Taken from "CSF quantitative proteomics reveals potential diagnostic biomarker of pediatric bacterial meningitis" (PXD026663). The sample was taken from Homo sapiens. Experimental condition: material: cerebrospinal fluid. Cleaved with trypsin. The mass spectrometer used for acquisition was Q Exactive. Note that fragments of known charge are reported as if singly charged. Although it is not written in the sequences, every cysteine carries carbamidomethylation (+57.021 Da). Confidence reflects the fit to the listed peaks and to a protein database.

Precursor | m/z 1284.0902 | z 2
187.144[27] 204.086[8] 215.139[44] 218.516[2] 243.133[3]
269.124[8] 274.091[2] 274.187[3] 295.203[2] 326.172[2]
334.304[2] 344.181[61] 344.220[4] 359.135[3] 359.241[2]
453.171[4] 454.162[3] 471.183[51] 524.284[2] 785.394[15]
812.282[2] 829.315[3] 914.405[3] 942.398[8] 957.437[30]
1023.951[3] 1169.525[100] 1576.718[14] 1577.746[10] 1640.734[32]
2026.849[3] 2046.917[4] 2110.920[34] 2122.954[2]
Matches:
#1 TLEIPGNSDPNM(+15.99)IPDGDFNSYVR | 90%
Mods: oxidation on M12; Precursor error: +0.5 ppm; Stretches of unproven order: T1-L2, P5-D9, P10-I13, P14-D15, G16-D17, F18-N19, S20-Y21, V22-R23
Peak annotations: 274.187 is y_2, 524.284 is y_4, 785.394 is y_6, 957.437 is y_8, 1169.525 is y_10, 1640.734 is y_14, 2110.920 is y_19, 215.139 is b_2, 344.181 is b_3, 2046.917 is y_19-CH4SO, 326.172 is b_3-H2O, 187.144 is a_2, 243.133 is internal LE, 269.124 is internal PGN, 359.135 is internal PNM(+15.99), 471.183 is internal PGNSD